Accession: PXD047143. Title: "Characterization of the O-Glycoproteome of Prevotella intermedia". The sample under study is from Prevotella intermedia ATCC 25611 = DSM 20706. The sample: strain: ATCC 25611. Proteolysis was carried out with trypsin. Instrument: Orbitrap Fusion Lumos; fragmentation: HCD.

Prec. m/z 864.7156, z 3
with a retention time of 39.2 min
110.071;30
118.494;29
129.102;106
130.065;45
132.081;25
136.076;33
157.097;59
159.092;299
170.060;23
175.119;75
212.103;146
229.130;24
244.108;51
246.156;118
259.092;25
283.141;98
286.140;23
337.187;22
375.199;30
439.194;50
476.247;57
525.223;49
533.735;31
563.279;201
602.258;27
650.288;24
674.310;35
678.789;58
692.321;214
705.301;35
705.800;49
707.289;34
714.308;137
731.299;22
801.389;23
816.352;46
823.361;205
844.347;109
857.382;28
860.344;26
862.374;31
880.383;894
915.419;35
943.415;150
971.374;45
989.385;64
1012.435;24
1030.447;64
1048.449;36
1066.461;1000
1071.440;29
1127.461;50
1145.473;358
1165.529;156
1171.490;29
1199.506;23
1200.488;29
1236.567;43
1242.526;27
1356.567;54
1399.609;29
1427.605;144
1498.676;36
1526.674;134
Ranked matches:
1. GVEEEYHVSDPNAVWGMESTEAR (prob. 0.99)
Mods: none
Elemental formula: C110H162N30O41S
Calculated monoisotopic mass: 2591.1234 Da
Precursor error: +0.6 ppm
Explained intensity: 92%
Bond coverage: 19 of 22
Order taken from the database: G1-V2, E4-Y6
Fragment ions:
110.071 → imm(H)
129.102 → a2
136.076 → imm(Y)
157.097 → b2
159.092 → imm(W)
175.119 → y1
212.103 → int PN
229.130 → y2-17
244.108 → int WG
246.156 → y2
259.092 → int EE
283.141 → int PNA
286.140 → b3
375.199 → y3
439.194 → int HVSD
476.247 → y4
525.223 → y9-17^2+
533.735 → y9^2+
563.279 → y5
674.310 → y6-18
678.789 → b12^2+
692.321 → y6
705.301 → b13-18^2+
705.800 → b13-17^2+
707.289 → b6
714.308 → b13^2+
816.352 → y15-18^2+
823.361 → y7
844.347 → b7
862.374 → y8-18
880.383 → y8
915.419 → a8
943.415 → b8
1012.435 → b9-18
1030.447 → b9
1048.449 → y9-18
1066.461 → y9
1127.461 → b10-18
1145.473 → b10
1165.529 → y10
1236.567 → y11
1242.526 → b11
1356.567 → b12
1399.609 → a13
1427.605 → b13
1498.676 → a14
1526.674 → b14